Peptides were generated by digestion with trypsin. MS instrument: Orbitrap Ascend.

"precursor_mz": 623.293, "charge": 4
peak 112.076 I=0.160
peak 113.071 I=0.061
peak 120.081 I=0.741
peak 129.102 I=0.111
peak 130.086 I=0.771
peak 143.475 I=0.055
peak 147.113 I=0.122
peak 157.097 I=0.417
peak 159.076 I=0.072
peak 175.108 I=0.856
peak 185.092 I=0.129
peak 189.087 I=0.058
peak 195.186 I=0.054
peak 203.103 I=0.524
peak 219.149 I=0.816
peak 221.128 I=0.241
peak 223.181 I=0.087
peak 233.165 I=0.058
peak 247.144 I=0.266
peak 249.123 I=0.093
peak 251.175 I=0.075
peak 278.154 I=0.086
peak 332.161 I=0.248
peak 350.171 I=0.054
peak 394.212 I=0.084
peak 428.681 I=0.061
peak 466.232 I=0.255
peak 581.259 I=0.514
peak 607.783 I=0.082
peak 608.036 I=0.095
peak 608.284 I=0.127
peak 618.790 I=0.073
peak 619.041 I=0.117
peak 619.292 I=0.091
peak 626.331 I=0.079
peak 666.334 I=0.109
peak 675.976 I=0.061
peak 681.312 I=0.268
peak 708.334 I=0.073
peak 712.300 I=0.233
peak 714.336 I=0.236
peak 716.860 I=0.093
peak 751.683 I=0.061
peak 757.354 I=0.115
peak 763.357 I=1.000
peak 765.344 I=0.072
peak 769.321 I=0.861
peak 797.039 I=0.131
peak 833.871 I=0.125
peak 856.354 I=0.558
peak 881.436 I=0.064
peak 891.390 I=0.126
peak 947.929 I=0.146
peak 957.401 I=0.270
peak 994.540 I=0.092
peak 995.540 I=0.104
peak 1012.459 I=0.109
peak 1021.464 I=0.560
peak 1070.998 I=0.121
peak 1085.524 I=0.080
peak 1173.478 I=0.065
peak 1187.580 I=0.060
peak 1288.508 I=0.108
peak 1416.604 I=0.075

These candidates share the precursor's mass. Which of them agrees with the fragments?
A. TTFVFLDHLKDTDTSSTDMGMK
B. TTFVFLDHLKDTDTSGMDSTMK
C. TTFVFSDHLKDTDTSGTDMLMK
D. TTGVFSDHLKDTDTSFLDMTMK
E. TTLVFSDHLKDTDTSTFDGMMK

TTFVFLDHLKDTDTSGMDSTMK (B). Matched b and y ions stand at 21 for A, 24 for B, 11 for C, 5 for D and 5 for E.

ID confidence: confident
What each peak is: {"147.11": "y1", "278.15": "y2", "466.23": "y4", "581.26": "y5", "712.30": "y6", "769.32": "y7", "856.35": "y8", "428.68": "y8(2+)", "957.40": "y9", "1173.48": "y11", "1288.51": "y12", "1416.60": "y13", "765.34": "y14(2+)", "833.87": "y15(2+)", "891.39": "y16(2+)", "947.93": "y17(2+)", "1021.46": "y18(2+)", "681.31": "y18(3+)", "1071.00": "y19(2+)", "714.34": "y19(3+)", "763.36": "y20(3+)", "797.04": "y21(3+)", "203.10": "b2", "350.17": "b3", "129.10": "y1-H2O", "130.09": "y1-NH3", "1012.46": "y18-H2O(2+)", "185.09": "b2-H2O", "332.16": "b3-H2O", "175.11": "a2", "618.79": "p-H2O(4+)", "619.04": "p-NH3(4+)", "189.09": "int TS", "219.15": "int FV-CO", "221.13": "int TF-CO", "247.14": "int FV", "249.12": "int TF", "394.21": "int FVF", "120.08": "Imm-F", "619.29": "p-NH3(4+) 13C"}